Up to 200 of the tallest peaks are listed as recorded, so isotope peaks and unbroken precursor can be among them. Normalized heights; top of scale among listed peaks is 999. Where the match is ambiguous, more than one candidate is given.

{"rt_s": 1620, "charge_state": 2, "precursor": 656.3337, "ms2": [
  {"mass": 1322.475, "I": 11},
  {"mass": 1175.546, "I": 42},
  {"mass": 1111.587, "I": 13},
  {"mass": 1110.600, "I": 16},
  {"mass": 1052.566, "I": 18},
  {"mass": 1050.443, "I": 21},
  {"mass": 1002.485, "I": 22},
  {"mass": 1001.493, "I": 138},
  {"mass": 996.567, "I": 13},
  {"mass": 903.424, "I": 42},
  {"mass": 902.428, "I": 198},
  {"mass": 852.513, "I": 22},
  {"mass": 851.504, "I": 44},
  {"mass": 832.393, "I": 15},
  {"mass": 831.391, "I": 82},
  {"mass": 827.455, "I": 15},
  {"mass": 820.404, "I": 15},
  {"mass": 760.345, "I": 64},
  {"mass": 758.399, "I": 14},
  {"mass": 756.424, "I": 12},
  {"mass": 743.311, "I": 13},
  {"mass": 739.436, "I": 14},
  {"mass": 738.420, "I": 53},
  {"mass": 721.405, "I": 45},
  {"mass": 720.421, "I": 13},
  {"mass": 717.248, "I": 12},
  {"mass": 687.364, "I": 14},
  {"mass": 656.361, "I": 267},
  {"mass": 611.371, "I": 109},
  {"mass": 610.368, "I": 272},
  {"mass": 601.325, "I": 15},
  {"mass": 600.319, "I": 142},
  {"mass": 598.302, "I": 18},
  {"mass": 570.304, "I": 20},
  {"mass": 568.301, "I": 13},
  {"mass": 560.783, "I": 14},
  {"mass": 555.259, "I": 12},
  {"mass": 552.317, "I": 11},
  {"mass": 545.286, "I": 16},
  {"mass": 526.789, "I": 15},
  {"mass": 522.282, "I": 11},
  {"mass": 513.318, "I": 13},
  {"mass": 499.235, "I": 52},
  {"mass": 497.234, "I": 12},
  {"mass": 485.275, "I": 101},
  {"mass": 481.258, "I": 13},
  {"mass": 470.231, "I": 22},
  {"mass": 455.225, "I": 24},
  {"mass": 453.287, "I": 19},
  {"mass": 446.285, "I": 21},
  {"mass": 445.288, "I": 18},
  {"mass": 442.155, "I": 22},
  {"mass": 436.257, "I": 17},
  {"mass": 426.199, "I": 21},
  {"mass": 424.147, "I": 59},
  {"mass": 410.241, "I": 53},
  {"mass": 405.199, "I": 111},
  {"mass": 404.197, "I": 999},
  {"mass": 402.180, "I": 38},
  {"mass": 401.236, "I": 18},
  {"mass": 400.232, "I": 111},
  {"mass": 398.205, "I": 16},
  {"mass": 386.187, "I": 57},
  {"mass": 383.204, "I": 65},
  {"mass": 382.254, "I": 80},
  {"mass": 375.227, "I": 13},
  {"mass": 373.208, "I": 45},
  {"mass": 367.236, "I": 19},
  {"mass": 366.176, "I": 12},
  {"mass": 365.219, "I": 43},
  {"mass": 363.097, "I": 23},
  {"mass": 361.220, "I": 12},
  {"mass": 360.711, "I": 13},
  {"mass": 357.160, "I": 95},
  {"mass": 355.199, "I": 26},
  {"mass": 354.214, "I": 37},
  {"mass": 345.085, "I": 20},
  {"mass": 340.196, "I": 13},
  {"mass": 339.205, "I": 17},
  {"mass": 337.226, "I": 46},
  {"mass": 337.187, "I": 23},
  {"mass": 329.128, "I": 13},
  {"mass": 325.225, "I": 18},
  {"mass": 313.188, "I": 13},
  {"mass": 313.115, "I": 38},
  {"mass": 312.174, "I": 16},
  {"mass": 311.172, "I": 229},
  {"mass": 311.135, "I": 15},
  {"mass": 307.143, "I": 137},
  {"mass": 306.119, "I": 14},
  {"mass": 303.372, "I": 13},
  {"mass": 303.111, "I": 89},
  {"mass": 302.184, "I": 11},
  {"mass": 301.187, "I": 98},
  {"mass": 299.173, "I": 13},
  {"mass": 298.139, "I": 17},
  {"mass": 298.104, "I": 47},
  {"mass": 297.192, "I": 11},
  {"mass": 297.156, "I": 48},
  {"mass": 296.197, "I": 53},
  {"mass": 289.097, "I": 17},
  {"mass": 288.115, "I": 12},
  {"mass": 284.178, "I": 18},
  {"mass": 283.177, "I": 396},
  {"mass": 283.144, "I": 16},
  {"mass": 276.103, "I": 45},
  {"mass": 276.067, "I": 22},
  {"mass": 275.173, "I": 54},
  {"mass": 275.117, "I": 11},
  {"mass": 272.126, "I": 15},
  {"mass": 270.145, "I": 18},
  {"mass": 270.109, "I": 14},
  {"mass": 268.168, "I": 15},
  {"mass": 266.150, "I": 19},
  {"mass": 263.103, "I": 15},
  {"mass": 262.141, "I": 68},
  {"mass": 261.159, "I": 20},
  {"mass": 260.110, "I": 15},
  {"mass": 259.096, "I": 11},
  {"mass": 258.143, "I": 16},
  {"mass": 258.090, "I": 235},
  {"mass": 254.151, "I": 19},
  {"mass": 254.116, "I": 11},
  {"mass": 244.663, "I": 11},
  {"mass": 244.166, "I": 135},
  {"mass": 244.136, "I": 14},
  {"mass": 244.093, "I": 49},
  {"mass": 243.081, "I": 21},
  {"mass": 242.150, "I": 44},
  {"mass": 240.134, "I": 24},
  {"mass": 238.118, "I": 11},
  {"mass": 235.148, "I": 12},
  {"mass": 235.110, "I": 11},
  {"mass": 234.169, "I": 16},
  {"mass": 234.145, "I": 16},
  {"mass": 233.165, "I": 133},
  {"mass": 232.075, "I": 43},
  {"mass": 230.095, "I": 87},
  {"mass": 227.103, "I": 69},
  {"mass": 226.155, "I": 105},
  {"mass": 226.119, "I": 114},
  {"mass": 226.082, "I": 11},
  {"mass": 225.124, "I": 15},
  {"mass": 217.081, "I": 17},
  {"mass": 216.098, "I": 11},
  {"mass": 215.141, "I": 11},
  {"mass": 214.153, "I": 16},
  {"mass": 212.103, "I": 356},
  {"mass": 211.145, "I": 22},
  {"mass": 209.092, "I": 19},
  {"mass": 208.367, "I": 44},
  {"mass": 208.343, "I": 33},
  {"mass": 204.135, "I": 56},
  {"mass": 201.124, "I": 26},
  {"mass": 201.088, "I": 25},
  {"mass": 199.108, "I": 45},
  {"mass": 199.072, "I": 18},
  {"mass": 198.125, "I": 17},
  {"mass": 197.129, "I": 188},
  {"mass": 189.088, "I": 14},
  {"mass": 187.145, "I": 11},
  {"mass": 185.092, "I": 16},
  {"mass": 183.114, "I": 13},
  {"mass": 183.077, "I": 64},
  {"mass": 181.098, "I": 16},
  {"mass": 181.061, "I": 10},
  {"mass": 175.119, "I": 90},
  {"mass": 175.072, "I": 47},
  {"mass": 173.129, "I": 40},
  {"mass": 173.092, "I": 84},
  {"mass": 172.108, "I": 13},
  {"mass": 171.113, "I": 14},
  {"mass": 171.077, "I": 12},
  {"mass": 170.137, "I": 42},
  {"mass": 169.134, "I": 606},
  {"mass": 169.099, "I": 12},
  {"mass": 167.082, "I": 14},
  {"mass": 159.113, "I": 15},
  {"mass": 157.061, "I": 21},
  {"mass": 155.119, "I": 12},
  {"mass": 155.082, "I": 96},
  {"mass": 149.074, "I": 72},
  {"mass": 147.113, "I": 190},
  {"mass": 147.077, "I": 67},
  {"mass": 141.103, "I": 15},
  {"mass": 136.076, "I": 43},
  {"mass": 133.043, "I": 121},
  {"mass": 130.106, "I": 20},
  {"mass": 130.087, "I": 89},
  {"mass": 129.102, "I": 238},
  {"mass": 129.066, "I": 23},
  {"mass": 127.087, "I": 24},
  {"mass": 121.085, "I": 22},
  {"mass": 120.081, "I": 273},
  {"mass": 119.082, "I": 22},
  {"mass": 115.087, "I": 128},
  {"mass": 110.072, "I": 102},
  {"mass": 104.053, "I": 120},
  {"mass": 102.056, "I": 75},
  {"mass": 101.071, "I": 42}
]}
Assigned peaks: 147.113 = y1, 307.143 = y2, 404.197 = y3, 600.319 = y5, 760.345 = y6, 831.391 = y7, 902.428 = y8, 1001.493 = y9, 212.103 = b3, 311.172 = b4, 410.241 = b5, 552.317 = b7, 129.102 = y1-18, 130.087 = y1-17, 386.187 = y3-18, 283.177 = a4, 242.150 = internal-VAA, 254.151 = internal-GPV, 296.197 = internal-PVV, 303.111 = internal-AAC[Carbamidomethyl], 329.128 = internal-AC[Carbamidomethyl]P, 357.160 = internal-C[Carbamidomethyl]PV, 367.236 = internal-PVVA, 402.180 = internal-VAAC[Carbamidomethyl], 598.302 = internal-PVVAAC[Carbamidomethyl], 133.043 = imm(C(cam)), 130.106 = y1-18 iso1, 284.178 = a4 iso1, 312.174 = b4 iso1, 405.199 = y3 iso1, 601.325 = y5 iso1, 832.393 = y7 iso1, 903.424 = y8 iso1
Candidate sequences: {"GGPVVAAC[Carbamidomethyl]PVPC[Carbamidomethyl]K": "99%"}
Monoisotopic mass: 1310.6475 Da
Intensity explained: 37%
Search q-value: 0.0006
Protein match: Inositol-3-phosphate synthase 1 (ISYNA1, A0ABI8ANK3)
Protein positions: 634-646
Taxon: Felis catus
Residues the ladder does not order: G1-P3, P9-V10

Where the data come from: Origin (species): Felis catus. Tissue homogenized in 8 M urea, reduced (TCEP), alkylated (iodoacetamide), trypsin digested, C18 cleaned; nanoLC DDA on Q Exactive HF, mostly 4 h gradients, three replicate runs per tissue. Conditions of this sample: material: brain tissue; health: healthy. Digestion of the proteins employed trypsin. The measurements used Q Exactive HF as the mass spectrometer and HCD for fragmentation.